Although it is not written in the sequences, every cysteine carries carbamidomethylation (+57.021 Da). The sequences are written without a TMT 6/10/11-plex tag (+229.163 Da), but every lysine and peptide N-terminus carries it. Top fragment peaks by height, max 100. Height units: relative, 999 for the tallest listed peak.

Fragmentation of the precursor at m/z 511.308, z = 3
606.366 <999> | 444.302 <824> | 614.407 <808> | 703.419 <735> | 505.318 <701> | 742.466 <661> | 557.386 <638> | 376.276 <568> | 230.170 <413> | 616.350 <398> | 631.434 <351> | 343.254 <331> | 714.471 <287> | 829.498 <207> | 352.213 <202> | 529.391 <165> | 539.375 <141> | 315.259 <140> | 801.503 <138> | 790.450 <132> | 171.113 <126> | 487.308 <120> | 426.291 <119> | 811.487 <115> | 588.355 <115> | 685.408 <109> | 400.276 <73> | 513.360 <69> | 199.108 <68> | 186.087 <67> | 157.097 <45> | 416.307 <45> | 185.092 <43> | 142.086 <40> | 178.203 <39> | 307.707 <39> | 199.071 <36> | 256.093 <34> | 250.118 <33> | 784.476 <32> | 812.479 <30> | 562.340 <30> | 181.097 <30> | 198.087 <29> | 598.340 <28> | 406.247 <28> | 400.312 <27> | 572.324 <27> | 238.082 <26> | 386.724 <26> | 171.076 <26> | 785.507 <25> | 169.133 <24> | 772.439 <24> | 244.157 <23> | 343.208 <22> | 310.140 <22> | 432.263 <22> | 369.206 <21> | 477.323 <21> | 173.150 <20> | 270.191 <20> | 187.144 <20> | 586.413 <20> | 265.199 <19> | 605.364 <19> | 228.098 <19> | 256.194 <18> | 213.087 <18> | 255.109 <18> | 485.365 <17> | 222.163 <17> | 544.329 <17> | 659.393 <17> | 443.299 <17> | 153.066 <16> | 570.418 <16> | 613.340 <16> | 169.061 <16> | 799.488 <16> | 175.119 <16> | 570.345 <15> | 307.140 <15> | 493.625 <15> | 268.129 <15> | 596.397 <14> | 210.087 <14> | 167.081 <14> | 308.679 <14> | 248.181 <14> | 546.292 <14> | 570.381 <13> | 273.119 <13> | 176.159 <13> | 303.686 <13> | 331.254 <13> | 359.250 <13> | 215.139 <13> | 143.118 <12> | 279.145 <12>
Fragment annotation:
| m/z | ion |
|---|---|
| 143.118 | int. IG-CO |
| 157.097 | int. SP-CO |
| 167.081 | int. SP-H2O |
| 171.113 | int. IG |
| 181.097 | int. PT-H2O |
| 185.092 | int. SP |
| 186.087 | int. GQ |
| 187.144 | int. TI-CO |
| 199.108 | int. PT |
| 215.139 | int. TI |
| 230.170 | whole tag |
| 244.157 | y2-H2O 2+ |
| 255.109 | int. GQS-H2O |
| 273.119 | int. GQS |
| 303.686 | y3 2+ |
| 315.259 | a1 |
| 343.208 | y4-H2O 2+ |
| 343.254 | b1 |
| 352.213 | y4 2+ |
| 359.250 | y1-NH3 |
| 376.276 | y1 |
| 386.724 | y5-H2O 2+ |
| 416.307 | a2 |
| 426.291 | b2-H2O |
| 444.302 | b2 |
| 487.308 | y2-H2O |
| 505.318 | y2 |
| 529.391 | a3 |
| 539.375 | b3-H2O |
| 557.386 | b3 |
| 586.413 | a4 |
| 588.355 | y3-H2O |
| 596.397 | b4-H2O |
| 606.366 | y3 |
| 614.407 | b4 |
| 685.408 | y4-H2O |
| 703.419 | y4 |
| 714.471 | a5 |
| 742.466 | b5 |
| 772.439 | y5-H2O |
| 790.450 | y5 |
| 801.503 | a6 |
| 811.487 | b6-H2O |
| 812.479 | b6-NH3 |
| 829.498 | b6 |
Possible sequences: {"ITIGQSPTEK": "99%"}
PTMs: only the fixed ones; Elemental formula: C62[13C]8H120N14[15N]2O21; Calculated mass: 1530.9023 Da; Explained intensity: 83%; Bonds covered: 9 of 9; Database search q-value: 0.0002; Organism: Mus musculus; Precursor neutral mass: 1530.902 Da; Residues whose order the peaks leave open: none

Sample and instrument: The sample was sourced from Mus musculus. Proteins were digested with trypsin. Spectra were recorded on Orbitrap Fusion Lumos using HCD fragmentation.